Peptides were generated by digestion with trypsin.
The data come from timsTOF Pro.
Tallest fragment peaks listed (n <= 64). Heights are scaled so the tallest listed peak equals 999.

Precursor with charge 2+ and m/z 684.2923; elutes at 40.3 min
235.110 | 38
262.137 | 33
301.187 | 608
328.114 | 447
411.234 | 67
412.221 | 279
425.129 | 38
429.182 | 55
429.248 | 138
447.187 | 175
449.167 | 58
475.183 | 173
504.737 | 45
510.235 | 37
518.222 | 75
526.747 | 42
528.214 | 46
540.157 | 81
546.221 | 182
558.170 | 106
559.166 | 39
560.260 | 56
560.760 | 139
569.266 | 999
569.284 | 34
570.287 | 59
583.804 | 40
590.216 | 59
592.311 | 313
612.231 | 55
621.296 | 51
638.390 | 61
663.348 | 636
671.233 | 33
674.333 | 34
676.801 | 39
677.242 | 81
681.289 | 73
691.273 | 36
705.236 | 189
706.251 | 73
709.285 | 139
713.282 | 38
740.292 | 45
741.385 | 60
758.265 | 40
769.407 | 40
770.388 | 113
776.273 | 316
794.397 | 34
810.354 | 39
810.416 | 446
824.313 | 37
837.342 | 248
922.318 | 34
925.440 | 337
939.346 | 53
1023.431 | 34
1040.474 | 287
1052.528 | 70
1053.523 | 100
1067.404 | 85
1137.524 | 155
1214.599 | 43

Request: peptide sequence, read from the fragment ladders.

The 2+ precursor at m/z 684.2923 corresponds to a neutral mass of 1366.570 Da.

y ladder (C-terminus first), start = water + proton (19.018):
y(n) 301.187: +282.169 = a gap (residues unknown)
y(n) 429.248: +128.061 = Q
y(n) 592.311: +163.063 = Y
y(n) 663.348: +71.037 = A
y(n) 810.416: +147.068 = F
y(n) 925.440: +115.024 = D
y(n) 1040.474: +115.034 = D
y(n) 1137.524: +97.050 = P
Difference between MH+ and the last y ion: 230.05 = perhaps D + D

In the b series, reading runs from the N-terminus and begins at a proton (1.007):
b(n) 328.114: +327.107 = a gap (residues unknown)
b(n) 558.170: +230.056 = perhaps D + D
b(n) 705.236: +147.066 = F
b(n) 776.273: +71.037 = A
b(n) 939.346: +163.073 = Y
b(n) 1067.404: +128.058 = Q
The whole peptide (MH+ - H2O) lies 282.16 above the last b ion, matching a gap (residues unknown)

Combined: <gap 230.05>PDDFAYQ<gap 282.169>. These steps give only the mass of each gap.

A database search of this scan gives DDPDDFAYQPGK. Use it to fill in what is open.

230.05 Da is DD, whose residues add up to 230.054.
282.169 Da is PGK, whose residues add up to 282.169.
Peptide mass: 1366.568 Da (calculated).

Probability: 0.99
Assignments:
ion	m/z
internal AY	235.110
y3	301.187
b3	328.114
y4-H2O	411.234
y4-NH3	412.221
b4-H2O	425.129
y4	429.248
internal DDFA	449.167
internal PDDF	475.183
internal FAYQ	510.235
b5-H2O	540.157
internal PDDFA	546.221
b5	558.170
y10-H2O 2+	560.260
y10-NH3 2+	560.760
y10 2+	569.266
y5	592.311
y6	663.348
a6	677.242
b6	705.236
internal PDDFAY	709.285
b7-H2O	758.265
b7	776.273
y7	810.416
y8	925.440
b8	939.346
y9-NH3	1023.431
y9	1040.474
b9	1067.404
y10	1137.524